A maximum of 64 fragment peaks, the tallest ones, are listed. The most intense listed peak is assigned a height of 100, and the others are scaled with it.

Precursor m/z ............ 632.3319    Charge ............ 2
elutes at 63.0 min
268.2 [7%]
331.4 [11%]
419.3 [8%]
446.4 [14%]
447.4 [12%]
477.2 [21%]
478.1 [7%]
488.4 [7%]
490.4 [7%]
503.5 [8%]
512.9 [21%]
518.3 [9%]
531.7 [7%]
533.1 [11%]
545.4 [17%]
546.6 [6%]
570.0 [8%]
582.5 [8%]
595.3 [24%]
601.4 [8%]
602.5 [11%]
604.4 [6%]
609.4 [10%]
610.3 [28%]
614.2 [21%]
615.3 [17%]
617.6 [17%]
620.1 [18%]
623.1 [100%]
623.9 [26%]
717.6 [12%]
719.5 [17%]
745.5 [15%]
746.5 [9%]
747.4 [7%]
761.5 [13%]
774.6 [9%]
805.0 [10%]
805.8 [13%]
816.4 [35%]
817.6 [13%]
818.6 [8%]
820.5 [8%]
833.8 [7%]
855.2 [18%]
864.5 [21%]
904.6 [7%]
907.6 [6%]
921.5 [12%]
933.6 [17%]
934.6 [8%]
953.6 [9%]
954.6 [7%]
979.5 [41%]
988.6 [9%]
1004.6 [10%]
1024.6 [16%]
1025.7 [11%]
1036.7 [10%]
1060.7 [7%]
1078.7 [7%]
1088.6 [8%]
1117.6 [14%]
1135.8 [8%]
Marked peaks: 331.4 = y(3), 446.4 = y(4), 545.4 = y(5), 717.6 = y(7), 864.5 = y(8), 979.5 = y(9), 490.4 = y(9)++, 1078.7 = y(10), 604.4 = b(5), 719.5 = b(6), 933.6 = b(8), 1004.6 = b(9), 1117.6 = b(10), 1060.7 = y(10)-H2O, 268.2 = b(2)-NH3, 623.1 = p-H2O++, 546.6 = y(5) iso1, 934.6 = b(8) iso1
Match: K[Carbamidomethyl]VDFGDVDALK 40% or [Carbamidomethyl]-KVDFGDVDALK 30% or something unlisted 30%
The peaks do not settle the modification site.

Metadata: This one is from Staphylococcus aureus subsp. aureus str. Newman. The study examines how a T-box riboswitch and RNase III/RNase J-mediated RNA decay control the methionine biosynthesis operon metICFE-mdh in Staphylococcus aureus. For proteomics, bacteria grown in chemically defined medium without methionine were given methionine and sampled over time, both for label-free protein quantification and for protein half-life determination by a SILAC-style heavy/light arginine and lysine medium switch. Recorded for this sample: strain: Newman; material: cells; medium: chemically defined medium without methionine; treatment: methionine addition after methionine deprivation; dose: 10 mM methionine; time: 240 min after methionine addition; method: Orbitrap Elite, label-free. The proteins had been digested by trypsin. Fragmentation = CID. Expect fragment mass errors of up to 0.5 m/z.